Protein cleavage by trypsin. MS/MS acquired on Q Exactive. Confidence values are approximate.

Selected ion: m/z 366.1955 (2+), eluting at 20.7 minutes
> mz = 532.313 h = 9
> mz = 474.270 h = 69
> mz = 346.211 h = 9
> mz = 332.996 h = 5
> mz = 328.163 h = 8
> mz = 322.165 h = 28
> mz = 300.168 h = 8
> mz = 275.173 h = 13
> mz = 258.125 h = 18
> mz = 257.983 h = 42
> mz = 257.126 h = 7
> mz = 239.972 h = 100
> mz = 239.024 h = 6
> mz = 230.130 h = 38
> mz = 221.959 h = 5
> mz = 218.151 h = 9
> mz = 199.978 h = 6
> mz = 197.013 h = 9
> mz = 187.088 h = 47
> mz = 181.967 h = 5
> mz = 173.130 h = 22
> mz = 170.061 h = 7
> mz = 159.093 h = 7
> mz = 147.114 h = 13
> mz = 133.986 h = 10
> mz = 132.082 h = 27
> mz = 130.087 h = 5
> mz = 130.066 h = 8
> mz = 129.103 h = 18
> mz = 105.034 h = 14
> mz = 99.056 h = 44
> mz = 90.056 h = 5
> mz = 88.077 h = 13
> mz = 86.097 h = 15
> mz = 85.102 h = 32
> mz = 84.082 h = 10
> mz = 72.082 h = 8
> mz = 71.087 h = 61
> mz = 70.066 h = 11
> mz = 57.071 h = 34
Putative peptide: AWGAAGAK - 0.99
Formula: C33H50N10O9 | Precursor mass error: +0.3 ppm | Share of listed intensity explained: 30% | Backbone bonds with an ion: 5 of 7
Interpreted peaks:
> mz = 532.313 h = 9 label = ?
> mz = 474.270 h = 69 label = y6
> mz = 346.211 h = 9 label = y4
> mz = 332.996 h = 5 label = ?
> mz = 328.163 h = 8 label = ?
> mz = 322.165 h = 28 label = y7-NH3 2+
> mz = 300.168 h = 8 label = ?
> mz = 275.173 h = 13 label = y3
> mz = 258.125 h = 18 label = b2
> mz = 257.983 h = 42 label = ?
> mz = 257.126 h = 7 label = internal-GAAG
> mz = 239.972 h = 100 label = ?
> mz = 239.024 h = 6 label = ?
> mz = 230.130 h = 38 label = a2
> mz = 221.959 h = 5 label = ?
> mz = 218.151 h = 9 label = y2
> mz = 199.978 h = 6 label = ?
> mz = 197.013 h = 9 label = ?
> mz = 187.088 h = 47 label = ?
> mz = 181.967 h = 5 label = ?
> mz = 173.130 h = 22 label = ?
> mz = 170.061 h = 7 label = ?
> mz = 159.093 h = 7 label = immonium W
> mz = 147.114 h = 13 label = y1
> mz = 133.986 h = 10 label = ?
> mz = 132.082 h = 27 label = ?
> mz = 130.087 h = 5 label = y1-NH3
> mz = 130.066 h = 8 label = ?
> mz = 129.103 h = 18 label = y1-H2O
> mz = 105.034 h = 14 label = ?
> mz = 99.056 h = 44 label = ?
> mz = 90.056 h = 5 label = ?
> mz = 88.077 h = 13 label = ?
> mz = 86.097 h = 15 label = ?
> mz = 85.102 h = 32 label = ?
> mz = 84.082 h = 10 label = immonium K-NH3
> mz = 72.082 h = 8 label = ?
> mz = 71.087 h = 61 label = ?
> mz = 70.066 h = 11 label = ?
> mz = 57.071 h = 34 label = ?